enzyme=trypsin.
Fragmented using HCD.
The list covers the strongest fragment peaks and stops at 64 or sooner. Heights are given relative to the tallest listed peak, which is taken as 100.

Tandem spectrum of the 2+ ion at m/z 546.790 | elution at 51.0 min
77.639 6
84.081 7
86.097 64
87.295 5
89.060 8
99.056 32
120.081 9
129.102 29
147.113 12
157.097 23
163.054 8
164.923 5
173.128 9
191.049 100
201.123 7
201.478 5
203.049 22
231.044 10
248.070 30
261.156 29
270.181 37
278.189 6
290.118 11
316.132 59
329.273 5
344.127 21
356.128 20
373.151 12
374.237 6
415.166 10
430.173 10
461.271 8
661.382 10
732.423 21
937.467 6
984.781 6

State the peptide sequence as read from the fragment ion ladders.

The precursor is at m/z 546.790, its charge is 2+, and its neutral mass is 1091.565 Da.

y ladder from the C-terminus, baseline water + proton = 19.018:
y1 147.113: +128.095 = K
y2 261.156: +114.043 = N
y3 374.237: +113.081 = L/I
y4 461.271: +87.034 = S
y6 661.382: +200.111 = a mass that would fit L/I + S, or T + V
y7 732.423: +71.041 = A
Between the last y ion and the whole peptide (MH+): 360.15 = an unresolved gap

b-ion ladder, read starting at the N-terminus, from a single proton (1.007):
b1 191.049: +190.042 = M(+15.99) with the terminal +43.01
b2 248.070: +57.021 = G

Across the two ladders, b 248.070 to the complement of y 732.423: 113.09 = L/I

So far the sequence reads [Carbamyl]-M[Oxidation]GLA(200.111 Da)SLNK, with masses in place of the unread parts. Mass does not tell L from I, so L stands for either.

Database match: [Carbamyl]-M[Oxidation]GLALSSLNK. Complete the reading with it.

Gap 200.111 -> LS (200.116)
Peptide mass: 1091.564 Da (calculated).

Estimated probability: 99%
Explained peaks: {"191.05": "b1", "86.10": "Imm-L/I", "248.07": "b2", "261.16": "y2", "129.10": "y1-H2O", "732.42": "y7", "147.11": "y1", "661.38": "y6", "173.13": "internal LS-CO", "163.05": "a1", "461.27": "y4", "84.08": "Imm-K-NH3", "201.12": "internal LS", "374.24": "y3"}